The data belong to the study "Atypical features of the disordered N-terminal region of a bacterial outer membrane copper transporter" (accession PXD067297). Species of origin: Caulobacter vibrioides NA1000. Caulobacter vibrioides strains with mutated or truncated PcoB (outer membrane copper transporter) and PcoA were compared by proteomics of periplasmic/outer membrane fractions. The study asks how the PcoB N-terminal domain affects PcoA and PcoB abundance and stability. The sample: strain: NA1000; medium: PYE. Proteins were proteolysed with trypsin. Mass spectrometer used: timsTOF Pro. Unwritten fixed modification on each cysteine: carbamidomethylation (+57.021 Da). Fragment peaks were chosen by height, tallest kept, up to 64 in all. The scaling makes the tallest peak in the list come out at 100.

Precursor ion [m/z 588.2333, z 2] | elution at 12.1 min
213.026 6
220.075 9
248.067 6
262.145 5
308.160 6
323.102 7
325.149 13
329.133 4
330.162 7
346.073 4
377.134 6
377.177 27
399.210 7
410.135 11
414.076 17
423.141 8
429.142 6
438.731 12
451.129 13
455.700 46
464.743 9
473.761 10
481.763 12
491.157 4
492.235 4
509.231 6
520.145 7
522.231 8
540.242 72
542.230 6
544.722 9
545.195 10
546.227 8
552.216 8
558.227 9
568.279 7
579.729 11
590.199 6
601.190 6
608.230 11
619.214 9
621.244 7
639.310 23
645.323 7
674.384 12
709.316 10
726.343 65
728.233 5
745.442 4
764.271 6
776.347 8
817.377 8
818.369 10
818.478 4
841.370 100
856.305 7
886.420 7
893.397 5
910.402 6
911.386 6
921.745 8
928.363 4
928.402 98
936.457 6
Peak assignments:
mz,ion
377.177,y3 +DSR
540.242,y4 +Y
639.310,y5 +V
726.343,y6 +S
841.370,y7 +D
928.402,y8 +S
544.722,y9++ +C
248.067,b2 +SC
522.231,y4-H2O
709.316,y6-NH3
455.700,y8-H2O++
220.075,a2
579.729,parent-NH3++
Rank 1: SCSDSVYDSR [99%]
Modified residues: only the fixed ones
Elemental formula: C45H70N14O21S
Precursor mass error: -3.4 ppm
Share of listed intensity explained: 55%
Protein: UvrABC system protein C (uvrC, Q9A4F3)
Order not shown by the fragments: D8-R10